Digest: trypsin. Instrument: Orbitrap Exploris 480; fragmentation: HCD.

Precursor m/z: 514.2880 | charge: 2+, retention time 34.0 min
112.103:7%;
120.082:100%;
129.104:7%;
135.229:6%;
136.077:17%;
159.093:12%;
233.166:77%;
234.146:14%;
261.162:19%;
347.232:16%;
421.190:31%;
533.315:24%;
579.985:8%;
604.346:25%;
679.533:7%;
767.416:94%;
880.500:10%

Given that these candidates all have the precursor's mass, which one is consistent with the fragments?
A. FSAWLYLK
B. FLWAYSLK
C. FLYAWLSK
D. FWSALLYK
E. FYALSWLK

C, that is, FLYAWLSK. Per candidate, the matched b and y ions number 1 for A, 4 for B, 7 for C, 2 for D and 2 for E.

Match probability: 0.99
Annotated peaks: 234.146 (y2); 347.232 (y3); 533.315 (y4); 604.346 (y5); 767.416 (y6); 880.500 (y7); 261.162 (b2); 129.104 (y1-H2O); 233.166 (a2); 421.190 (int. YAW); 120.082 (imm(F)); 136.077 (imm(Y)); 159.093 (imm(W))